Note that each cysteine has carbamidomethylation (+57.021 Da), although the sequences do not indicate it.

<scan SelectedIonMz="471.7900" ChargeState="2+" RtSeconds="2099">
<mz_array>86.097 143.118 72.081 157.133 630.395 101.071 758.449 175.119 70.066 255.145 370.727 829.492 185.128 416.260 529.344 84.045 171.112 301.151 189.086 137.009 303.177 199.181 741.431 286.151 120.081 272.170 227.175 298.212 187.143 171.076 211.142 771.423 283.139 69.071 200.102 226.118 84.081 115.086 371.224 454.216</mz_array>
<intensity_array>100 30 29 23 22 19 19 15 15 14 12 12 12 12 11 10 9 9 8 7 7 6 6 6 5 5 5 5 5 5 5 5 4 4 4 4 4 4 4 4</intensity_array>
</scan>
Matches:
1. IAQTLLQR, secure
Molecular formula: C41H75N13O12 | Matched intensity: 64% | Order not fixed by the main ion series: none
Ion assignments: y1+ = 175.119, y2+ = 303.177, y3+ = 416.260, y4+ = 529.344, y5+ = 630.395, y6+ = 758.449, y7+ = 829.492, b2+ = 185.128, y2-NH3+ = 286.151, y6-H2O++ = 370.727, a2+ = 157.133, internal LL-CO = 199.181, internal AQ = 200.102, internal LL = 227.175, internal AQT-H2O = 283.139, internal AQT = 301.151, immonium Q-NH3 = 84.045, immonium L/I = 86.097, immonium Q = 101.071

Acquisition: Organism: Arabidopsis thaliana. Conditions of this sample: treatment: bait: anti-FLAG immunoprecipitation; extract: anti-FLAG immunoprecipitate. The enzyme used for digestion was trypsin. Instrument = Q Exactive; fragmentation = HCD.